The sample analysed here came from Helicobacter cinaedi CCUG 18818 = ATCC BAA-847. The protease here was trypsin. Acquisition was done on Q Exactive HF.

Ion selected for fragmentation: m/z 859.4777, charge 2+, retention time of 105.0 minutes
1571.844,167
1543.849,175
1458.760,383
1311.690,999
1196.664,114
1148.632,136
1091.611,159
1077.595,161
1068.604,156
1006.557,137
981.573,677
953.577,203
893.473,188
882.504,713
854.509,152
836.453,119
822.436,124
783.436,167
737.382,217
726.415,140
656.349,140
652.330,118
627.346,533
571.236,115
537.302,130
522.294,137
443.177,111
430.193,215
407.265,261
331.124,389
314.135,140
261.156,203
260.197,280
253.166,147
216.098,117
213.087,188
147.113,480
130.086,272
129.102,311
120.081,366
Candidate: IRLEDVGVVSQDFIK 99%
Molecular formula: C77H128N20O24; Calculated mass: 1716.9410 Da; Bonds covered: 10 of 14; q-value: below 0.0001; Taxon: Helicobacter cinaedi; Observed mass: 1716.941 Da; Order not fixed by the main ion series: I1-D5
Ion assignments: b12+ = 1311.69, b8+ = 882.50, b9+ = 981.57, b5+ = 627.35, y1+ = 147.11, int(SQD) = 331.12, b13+ = 1458.76, immonium F = 120.08, y1-H2O+ = 129.10, y2+ = 260.20, y1-NH3+ = 130.09, y3+ = 407.27, y6+ = 737.38, int(VSQD) = 430.19, a9+ = 953.58, a14+ = 1543.85, b14+ = 1571.84, b7+ = 783.44, y10+ = 1091.61, b10+ = 1068.60, a8+ = 854.51, b2-NH3+ = 253.17, b12++ = 656.35, b6+ = 726.42, y4+ = 522.29, y10-H2O++ = 537.30, y7+ = 836.45, int(SQ) = 216.10, b11+ = 1196.66